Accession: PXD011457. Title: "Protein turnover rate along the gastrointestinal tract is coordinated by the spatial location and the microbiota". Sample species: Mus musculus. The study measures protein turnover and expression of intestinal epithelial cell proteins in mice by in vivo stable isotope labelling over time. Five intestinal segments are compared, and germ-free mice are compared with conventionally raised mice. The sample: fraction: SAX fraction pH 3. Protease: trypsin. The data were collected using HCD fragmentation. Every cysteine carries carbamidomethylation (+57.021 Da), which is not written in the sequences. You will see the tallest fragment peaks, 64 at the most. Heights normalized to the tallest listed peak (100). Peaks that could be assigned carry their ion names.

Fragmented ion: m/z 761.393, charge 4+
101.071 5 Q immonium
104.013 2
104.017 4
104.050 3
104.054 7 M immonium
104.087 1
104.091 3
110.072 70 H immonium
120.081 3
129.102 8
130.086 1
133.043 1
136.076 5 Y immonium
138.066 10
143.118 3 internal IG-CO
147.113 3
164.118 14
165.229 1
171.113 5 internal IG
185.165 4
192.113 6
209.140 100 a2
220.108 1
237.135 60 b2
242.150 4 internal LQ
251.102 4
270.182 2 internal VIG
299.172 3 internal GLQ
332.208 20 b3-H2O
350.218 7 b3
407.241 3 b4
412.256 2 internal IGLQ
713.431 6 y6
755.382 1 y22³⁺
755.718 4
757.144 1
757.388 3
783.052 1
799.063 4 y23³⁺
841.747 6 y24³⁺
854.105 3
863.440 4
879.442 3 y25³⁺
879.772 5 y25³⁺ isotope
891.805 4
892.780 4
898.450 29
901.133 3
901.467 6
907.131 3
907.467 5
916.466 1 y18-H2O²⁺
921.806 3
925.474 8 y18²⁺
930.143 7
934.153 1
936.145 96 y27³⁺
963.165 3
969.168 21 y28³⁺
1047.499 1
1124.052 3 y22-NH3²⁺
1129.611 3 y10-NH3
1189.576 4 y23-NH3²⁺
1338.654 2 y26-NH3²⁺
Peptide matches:
- HVIGLQMGSNRGASQAGMTGYGRPRQIIS (0.90)
Calculated monoisotopic mass: 3041.5400 Da | Matched intensity: 75% | From protein: Transgelin (Tagln, P37804) | Taxon: Mus musculus | Measured neutral mass: 3041.543 Da | Stretches of unproven order: G8-R11, G12-R23, P24-S29